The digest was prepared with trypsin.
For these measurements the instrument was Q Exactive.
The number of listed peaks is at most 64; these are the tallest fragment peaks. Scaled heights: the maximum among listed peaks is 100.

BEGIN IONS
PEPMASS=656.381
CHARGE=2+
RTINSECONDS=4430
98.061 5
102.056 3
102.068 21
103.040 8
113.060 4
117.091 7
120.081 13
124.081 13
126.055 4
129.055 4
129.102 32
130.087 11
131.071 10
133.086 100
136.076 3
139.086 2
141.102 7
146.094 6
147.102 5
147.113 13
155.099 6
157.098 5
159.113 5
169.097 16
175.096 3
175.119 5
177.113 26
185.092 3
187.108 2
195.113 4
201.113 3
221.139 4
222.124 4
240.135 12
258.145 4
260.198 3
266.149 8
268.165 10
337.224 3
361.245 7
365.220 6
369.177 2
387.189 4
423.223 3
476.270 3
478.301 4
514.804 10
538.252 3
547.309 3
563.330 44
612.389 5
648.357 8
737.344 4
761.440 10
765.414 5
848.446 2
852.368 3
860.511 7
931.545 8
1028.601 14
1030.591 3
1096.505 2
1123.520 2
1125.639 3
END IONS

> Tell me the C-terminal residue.
Lysine, i.e. K.

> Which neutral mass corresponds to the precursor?
Mass (neutral) 1310.747 Da, computed as (m/z − 1.00728) × 2.

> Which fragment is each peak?
147.113 y1 +K
260.198 y2 +L
361.245 y3 +T
476.270 y4 +D
547.309 y5 +A
648.357 y6 +T
761.440 y7 +L
860.511 y8 +V
931.545 y9 +A
1028.601 y10 +P
514.804 y10²⁺
563.330 y11²⁺ +P
187.108 b2 +VS
129.102 y1-H2O
130.087 y1-NH3
169.097 b2-H2O
266.149 b3-H2O
159.113 a2
268.165 PAV internal
365.220 PPAV internal
478.301 PPAVL internal

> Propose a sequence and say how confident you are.
VSPPAVLTADTLK, 99%

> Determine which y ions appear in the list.
y1, y2, y3, y4, y5, y6, y7, y8, y9, y10 and y11.